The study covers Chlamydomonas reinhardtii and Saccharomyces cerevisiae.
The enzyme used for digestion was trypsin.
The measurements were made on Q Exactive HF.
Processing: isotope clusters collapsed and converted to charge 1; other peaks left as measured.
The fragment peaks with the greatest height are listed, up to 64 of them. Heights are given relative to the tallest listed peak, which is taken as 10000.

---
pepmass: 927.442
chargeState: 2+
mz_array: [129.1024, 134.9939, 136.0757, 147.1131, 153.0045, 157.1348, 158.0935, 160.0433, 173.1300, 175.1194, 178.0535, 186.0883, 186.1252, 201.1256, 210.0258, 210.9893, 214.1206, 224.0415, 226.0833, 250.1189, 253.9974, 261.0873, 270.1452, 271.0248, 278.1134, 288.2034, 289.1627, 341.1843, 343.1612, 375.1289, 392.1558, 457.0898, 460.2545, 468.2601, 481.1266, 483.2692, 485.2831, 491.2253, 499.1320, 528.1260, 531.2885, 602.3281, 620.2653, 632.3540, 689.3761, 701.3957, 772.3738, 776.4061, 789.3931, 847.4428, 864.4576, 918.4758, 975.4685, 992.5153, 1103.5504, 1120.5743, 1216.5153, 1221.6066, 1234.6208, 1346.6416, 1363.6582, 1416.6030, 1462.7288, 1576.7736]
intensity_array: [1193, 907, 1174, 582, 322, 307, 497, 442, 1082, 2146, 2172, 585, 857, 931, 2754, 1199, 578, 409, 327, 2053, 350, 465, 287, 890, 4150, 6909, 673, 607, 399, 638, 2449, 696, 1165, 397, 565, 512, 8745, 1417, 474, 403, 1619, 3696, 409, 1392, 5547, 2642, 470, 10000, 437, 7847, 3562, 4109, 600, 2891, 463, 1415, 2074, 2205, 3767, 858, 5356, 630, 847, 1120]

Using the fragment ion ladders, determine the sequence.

At charge 2+, a precursor m/z of 927.442 gives a neutral mass of 1852.869 Da.

y ladder as read from the C-terminus, with water plus a proton (19.018) as the base:
y1 175.1194: +156.1016 = R
y2 288.2034: +113.0840 = L/I
y4 460.2545: +172.0511 = a gap, perhaps D + G
y5 531.2885: +71.0340 = A
y6 602.3281: +71.0396 = A
y7 701.3957: +99.0676 = V
y8 864.4576: +163.0619 = Y
y9 992.5153: +128.0577 = Q
y10 1120.5743: +128.0590 = Q
y11 1234.6208: +114.0465 = N
y12 1363.6582: +129.0374 = E
y13 1462.7288: +99.0706 = V
y14 1576.7736: +114.0448 = N
From the last y ion up to MH+: 277.10 = a gap, perhaps N + Y

Take a proton (1.007) as the start and read the b series from the N-terminus:
b2 278.1134: +277.1061 = a gap, perhaps N + Y
b3 392.1558: +114.0424 = N
b4 491.2253: +99.0695 = V
b5 620.2653: +129.0400 = E

Result: (277.1061 Da)NVENQQYVAA(172.0511 Da)LR, incomplete where a mass is shown. Each L may be isoleucine.

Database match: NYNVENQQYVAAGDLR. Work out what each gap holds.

NY accounts for the 277.1061 gap (calc. 277.106).
GD accounts for the 172.0511 gap (calc. 172.048).
The peptide's calculated mass is 1852.870 Da.

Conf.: 0.99
Explained peaks:
m/z 136.0757: imm Y
m/z 158.0935: y1-NH3
m/z 175.1194: y1
m/z 186.1252: NV-CO internal
m/z 214.1206: NV internal
m/z 250.1189: a2
m/z 261.0873: b2-NH3
m/z 278.1134: b2
m/z 288.2034: y2
m/z 343.1612: NVE internal
m/z 375.1289: b3-NH3
m/z 392.1558: b3
m/z 460.2545: y4
m/z 491.2253: b4
m/z 531.2885: y5
m/z 602.3281: y6
m/z 620.2653: b5
m/z 701.3957: y7
m/z 864.4576: y8
m/z 992.5153: y9
m/z 1103.5504: y10-NH3
m/z 1120.5743: y10
m/z 1234.6208: y11
m/z 1346.6416: y12-NH3
m/z 1363.6582: y12
m/z 1462.7288: y13
m/z 1576.7736: y14